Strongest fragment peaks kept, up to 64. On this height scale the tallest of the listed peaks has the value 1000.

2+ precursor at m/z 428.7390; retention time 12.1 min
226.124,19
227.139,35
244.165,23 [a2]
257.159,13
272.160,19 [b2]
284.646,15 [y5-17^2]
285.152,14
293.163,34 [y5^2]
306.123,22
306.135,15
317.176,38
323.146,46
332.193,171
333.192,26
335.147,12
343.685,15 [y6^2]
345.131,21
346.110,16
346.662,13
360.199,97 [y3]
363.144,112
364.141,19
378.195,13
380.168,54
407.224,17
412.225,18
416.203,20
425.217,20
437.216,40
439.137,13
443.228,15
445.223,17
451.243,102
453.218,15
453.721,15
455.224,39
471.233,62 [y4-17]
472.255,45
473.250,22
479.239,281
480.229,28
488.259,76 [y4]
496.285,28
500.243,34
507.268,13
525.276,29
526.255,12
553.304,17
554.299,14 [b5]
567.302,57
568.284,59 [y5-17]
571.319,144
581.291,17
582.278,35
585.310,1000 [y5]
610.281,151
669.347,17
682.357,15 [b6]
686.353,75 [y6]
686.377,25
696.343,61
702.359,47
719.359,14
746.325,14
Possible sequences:
1) (cam)-LTPQGQR (85%)
Modifications: carbamidomethylation on the N-terminus | Monoisotopic mass: 855.4563 Da | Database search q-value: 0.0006 | Precursor neutral mass: 855.463 Da | Residues whose order the peaks leave open: none

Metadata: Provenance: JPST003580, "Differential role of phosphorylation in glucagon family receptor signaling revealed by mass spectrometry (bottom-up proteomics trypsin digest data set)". The analysed material came from Homo sapiens. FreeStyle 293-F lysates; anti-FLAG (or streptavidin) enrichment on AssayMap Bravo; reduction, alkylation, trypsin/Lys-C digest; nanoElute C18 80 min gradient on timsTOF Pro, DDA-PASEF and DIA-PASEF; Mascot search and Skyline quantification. Sample conditions: strain: FreeStyle 293-F; material: cells; treatment: glucagon (1-29); dose: 1 µM; time: 10 min. Cleavage enzyme: trypsin.